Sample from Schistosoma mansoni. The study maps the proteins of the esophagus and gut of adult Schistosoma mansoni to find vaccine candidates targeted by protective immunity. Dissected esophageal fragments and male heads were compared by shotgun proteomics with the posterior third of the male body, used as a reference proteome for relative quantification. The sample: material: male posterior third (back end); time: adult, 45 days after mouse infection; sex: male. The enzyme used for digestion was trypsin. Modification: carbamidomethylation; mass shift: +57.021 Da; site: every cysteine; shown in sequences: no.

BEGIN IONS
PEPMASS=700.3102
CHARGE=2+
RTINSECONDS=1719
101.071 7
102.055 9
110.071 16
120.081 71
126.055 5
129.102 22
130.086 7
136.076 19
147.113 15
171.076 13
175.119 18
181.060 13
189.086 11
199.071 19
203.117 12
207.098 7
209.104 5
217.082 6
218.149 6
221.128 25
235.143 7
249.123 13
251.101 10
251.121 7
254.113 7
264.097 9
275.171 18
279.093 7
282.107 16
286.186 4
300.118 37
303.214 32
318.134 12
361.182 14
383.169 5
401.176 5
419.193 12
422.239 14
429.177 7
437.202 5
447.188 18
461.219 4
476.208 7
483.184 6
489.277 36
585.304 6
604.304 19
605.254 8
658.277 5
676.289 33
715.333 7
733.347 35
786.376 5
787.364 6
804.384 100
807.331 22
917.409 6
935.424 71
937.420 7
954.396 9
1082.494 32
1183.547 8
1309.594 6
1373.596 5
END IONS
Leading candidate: ESTFMAEDADRK, 99%
Modifications: none
Formula: C57H90N16O23S
Precursor mass error: -1.9 ppm
Explained intensity: 61%
Bond coverage: 9 of 11
Measured neutral mass: 1398.606 Da
Order taken from the database: E1-S2, A9-D10
Assignments:
ion	m/z
a1	102.055
immonium F	120.081
y1-H2O	129.102
y1-NH3	130.086
y1	147.113
a2	189.086
b2-H2O	199.071
b2	217.082
int(TF-CO)	221.128
int(TF)	249.123
y2-NH3	286.186
b3-H2O	300.118
y2	303.214
b4-H2O	447.188
y4	489.277
y5	604.304
y6-H2O	715.333
y6	733.347
y7-H2O	786.376
y7-NH3	787.364
y7	804.384
y8-H2O	917.409
y8	935.424
y9	1082.494
y10	1183.547